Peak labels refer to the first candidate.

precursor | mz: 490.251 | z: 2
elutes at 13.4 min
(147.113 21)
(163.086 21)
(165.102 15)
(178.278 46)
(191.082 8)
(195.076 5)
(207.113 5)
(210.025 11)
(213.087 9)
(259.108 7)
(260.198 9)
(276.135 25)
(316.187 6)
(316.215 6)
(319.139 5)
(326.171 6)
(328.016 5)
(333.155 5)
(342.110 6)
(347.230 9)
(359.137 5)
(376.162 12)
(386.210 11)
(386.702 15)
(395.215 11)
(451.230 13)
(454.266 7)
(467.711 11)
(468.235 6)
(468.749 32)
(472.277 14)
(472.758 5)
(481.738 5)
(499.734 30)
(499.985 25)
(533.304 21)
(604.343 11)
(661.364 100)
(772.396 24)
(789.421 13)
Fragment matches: y1 +K at 147.113, y5 at 533.304, y6 +A at 604.343, y7 +G at 661.364, y8 +Q at 789.421, y8^2 at 395.215, b1 +[Carbamyl]-F at 191.082, b2 +Q at 319.139, b3 +G at 376.162, y8-17 at 772.396, y8-18^2 at 386.210, y8-17^2 at 386.702, b3-17 at 359.137, a1 at 163.086, parent-17^2 at 481.738
Proposed peptide: [Carbamyl]-FQGAGSNKK (very likely)
Calculated monoisotopic mass: 978.4883 Da; Matched intensity: 47%; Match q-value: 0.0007; Order taken from the database: G5-K8

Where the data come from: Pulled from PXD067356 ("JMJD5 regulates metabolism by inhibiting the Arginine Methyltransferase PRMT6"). Species in the dataset: Homo sapiens and Mus musculus. The protease used was trypsin. Instrument: Orbitrap Fusion Lumos (fragmentation by HCD).